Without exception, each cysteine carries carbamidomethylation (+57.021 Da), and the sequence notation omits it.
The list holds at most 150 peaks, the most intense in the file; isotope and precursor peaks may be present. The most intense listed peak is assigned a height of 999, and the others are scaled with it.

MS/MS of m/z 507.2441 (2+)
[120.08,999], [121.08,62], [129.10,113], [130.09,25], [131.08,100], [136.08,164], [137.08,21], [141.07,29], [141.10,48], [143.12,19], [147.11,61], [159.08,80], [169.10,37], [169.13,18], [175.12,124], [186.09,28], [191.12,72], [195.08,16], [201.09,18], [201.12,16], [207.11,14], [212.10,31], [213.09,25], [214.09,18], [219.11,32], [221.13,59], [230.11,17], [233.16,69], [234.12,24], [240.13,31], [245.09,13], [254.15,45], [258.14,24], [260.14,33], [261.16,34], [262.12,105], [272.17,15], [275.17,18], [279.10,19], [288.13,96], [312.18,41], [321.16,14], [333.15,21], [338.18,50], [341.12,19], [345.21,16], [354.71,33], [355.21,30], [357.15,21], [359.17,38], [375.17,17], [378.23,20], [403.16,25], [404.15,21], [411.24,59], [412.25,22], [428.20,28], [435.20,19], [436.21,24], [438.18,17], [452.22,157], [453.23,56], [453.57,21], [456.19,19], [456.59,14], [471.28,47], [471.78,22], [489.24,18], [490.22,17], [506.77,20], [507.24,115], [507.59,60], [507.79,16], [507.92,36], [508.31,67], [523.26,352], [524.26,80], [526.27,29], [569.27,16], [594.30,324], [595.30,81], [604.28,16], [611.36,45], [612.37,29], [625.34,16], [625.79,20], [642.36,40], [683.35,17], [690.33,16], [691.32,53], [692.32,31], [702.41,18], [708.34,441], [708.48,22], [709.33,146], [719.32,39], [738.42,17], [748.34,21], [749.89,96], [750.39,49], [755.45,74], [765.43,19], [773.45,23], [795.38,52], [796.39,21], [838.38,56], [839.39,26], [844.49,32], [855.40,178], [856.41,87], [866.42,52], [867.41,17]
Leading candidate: GTFNAANYR, probability 0.99
Mods: none
Calculated mass: 1012.4726 Da
Precursor error: +1.0 ppm
Share of listed intensity explained: 62%
Cleavages seen: 7 of 8
Species: Caenorhabditis elegans
Order taken from the database: G1-T2
Fragment matches: y1 at 175.12 | y2 at 338.18 | y3 at 452.22 | y4 at 523.26 | y5 at 594.30 | y6 at 708.34 | y7 at 855.40 | y7++ at 428.20 | b2 at 159.08 | y2-NH3 at 321.16 | y3-NH3 at 435.20 | y6-NH3 at 691.32 | y7-NH3 at 838.38 | b2-H2O at 141.07 | b3-H2O at 288.13 | b4-NH3 at 403.16 | a2 at 131.08 | parent++ at 507.24 | int. NA at 186.09 | int. FN-CO at 234.12 | int. FN at 262.12 | int. FNA at 333.15 | F immonium at 120.08 | Y immonium at 136.08 | F immonium iso1 at 121.08 | Y immonium iso1 at 137.08 | y3 iso1 at 453.23 | y5 iso1 at 595.30 | y6-NH3 iso1 at 692.32 | y6 iso1 at 709.33 | y7-NH3 iso1 at 839.39 | y7 iso1 at 856.41

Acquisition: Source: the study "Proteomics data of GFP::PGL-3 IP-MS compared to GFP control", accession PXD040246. Sample from Caenorhabditis elegans. The peptides result from digestion with trypsin. Instrument: Orbitrap Exploris 480; fragmentation: HCD.